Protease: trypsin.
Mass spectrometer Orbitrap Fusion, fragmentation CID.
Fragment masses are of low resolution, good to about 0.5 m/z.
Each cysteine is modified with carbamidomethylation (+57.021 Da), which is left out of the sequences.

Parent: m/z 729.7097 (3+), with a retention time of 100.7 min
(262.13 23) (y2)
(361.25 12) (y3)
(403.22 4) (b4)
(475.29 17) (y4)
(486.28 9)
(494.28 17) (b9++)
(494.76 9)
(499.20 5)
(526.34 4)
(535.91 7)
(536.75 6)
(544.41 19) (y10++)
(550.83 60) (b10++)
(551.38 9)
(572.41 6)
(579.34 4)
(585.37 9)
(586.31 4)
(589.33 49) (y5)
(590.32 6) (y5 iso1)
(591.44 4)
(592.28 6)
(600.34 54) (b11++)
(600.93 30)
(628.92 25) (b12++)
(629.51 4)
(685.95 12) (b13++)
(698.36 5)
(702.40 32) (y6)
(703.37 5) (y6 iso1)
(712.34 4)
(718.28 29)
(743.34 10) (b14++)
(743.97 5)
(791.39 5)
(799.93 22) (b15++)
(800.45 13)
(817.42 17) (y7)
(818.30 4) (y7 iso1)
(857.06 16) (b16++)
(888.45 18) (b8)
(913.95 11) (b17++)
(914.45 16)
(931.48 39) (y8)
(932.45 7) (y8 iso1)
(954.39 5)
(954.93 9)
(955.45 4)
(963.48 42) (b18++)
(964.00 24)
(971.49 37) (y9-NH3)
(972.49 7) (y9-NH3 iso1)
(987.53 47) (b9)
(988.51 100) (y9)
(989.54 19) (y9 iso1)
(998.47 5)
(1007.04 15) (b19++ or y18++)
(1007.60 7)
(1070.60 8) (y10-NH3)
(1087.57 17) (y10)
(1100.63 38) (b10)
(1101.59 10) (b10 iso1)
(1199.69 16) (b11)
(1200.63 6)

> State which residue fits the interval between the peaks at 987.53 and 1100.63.
Gap of 113.10 observed, consistent with residue mass 113.08 for leucine or isoleucine (L/I).

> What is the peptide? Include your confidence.
SSDIKDEIVLVGNDINNVSR
Probability: 99%

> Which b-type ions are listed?
b4, b8, b9, b10, b11, b12, b13, b14, b15, b16, b17 and b18.